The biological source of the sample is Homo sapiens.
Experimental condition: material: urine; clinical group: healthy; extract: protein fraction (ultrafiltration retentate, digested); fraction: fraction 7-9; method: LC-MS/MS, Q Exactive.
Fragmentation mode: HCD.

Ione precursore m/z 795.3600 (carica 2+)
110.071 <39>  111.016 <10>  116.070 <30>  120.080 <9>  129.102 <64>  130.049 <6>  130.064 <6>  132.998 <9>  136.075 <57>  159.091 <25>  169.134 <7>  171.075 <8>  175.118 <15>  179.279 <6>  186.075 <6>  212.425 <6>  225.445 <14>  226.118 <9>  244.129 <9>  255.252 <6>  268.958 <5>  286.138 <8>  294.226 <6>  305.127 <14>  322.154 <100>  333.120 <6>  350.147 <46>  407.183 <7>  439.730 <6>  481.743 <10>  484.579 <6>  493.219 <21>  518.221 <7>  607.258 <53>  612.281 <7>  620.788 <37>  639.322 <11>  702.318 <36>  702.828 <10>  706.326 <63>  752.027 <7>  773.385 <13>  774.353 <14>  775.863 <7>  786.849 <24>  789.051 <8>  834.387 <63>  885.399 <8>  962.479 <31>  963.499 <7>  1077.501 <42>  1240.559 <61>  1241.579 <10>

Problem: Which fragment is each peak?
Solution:
  175.12 y1 +R
  493.22 y4 +SC[Carbamidomethyl]A
  607.26 y5 +N
  706.33 y6 +V
  834.39 y7 +Q
  962.48 y8 +K
  481.74 y8^2
  1077.50 y9 +D
  1240.56 y10 +Y
  620.79 y10^2
  702.32 y11^2 +Y
  350.15 b2 +WY
  612.28 y10-17^2
  322.15 a2
  786.85 prec-17^2
  244.13 internal DK
  136.08 immonium Y
  159.09 immonium W

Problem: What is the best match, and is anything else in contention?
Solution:
1. WYYDKQVNSC[Carbamidomethyl]AR (0.99)

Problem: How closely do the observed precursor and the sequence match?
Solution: The deviation from the calculated m/z of 795.3619 is -2.4 ppm.

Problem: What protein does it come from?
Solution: Collagen alpha-1(XXVIII) chain (COL28A1, Q2UY09), residues 1088 to 1099.

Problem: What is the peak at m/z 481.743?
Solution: That peak, m/z 481.743, is y8^2: the last 8 residues (KQVNSCAR), charge 2+.

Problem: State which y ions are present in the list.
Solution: y1, y4, y5, y6, y7, y8, y9, y10 and y11.